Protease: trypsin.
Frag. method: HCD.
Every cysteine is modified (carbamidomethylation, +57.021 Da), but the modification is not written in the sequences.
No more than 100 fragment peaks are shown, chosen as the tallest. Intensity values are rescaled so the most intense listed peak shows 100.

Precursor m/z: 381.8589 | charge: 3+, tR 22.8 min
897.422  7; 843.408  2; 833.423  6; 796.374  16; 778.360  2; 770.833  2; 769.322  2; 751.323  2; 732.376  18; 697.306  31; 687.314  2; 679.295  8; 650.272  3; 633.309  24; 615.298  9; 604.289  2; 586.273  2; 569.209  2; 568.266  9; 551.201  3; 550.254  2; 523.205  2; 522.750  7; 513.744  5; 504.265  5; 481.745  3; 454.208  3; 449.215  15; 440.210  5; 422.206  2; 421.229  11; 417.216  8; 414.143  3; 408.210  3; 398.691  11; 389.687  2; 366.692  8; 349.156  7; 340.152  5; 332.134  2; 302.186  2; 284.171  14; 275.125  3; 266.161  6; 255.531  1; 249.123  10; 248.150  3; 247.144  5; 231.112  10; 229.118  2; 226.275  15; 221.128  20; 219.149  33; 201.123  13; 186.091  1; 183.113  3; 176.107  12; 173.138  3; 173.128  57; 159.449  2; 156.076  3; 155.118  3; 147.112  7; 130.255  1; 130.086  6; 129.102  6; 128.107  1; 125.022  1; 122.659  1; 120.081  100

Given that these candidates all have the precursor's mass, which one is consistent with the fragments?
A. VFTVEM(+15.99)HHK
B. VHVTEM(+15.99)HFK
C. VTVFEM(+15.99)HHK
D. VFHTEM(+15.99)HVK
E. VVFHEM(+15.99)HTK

Final answer: A, VFTVEM(+15.99)HHK. Count of matched b and y ions: 12 for A, 2 for B, 8 for C, 5 for D and 2 for E.

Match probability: 99%
Labelled peaks: [(120.081, "imm. F"), (129.102, "y1-H2O"), (130.086, "y1-NH3"), (147.112, "y1"), (173.128, "internal TV-CO"), (183.113, "internal TV-H2O"), (201.123, "internal TV"), (219.149, "a2"), (221.128, "internal FT-CO"), (229.118, "internal VE"), (231.112, "internal FT-H2O"), (247.144, "b2"), (249.123, "internal FT"), (266.161, "y2-H2O"), (275.125, "internal HH"), (284.171, "y2"), (340.152, "y5-H2O²⁺"), (349.156, "y5²⁺"), (366.692, "y6-CH4SO²⁺"), (389.687, "y6-H2O²⁺"), (398.691, "y6²⁺"), (414.143, "internal EM(+15.99)H"), (417.216, "y7-CH4SO²⁺"), (421.229, "y3"), (440.210, "y7-H2O²⁺"), (449.215, "y7²⁺"), (504.265, "y4-CH4SO"), (513.744, "y8-H2O²⁺"), (522.750, "y8²⁺"), (550.254, "y4-H2O"), (551.201, "internal EM(+15.99)HH"), (568.266, "y4"), (633.309, "y5-CH4SO"), (679.295, "y5-H2O"), (697.306, "y5"), (732.376, "y6-CH4SO"), (778.360, "y6-H2O"), (796.374, "y6"), (833.423, "y7-CH4SO"), (897.422, "y7")]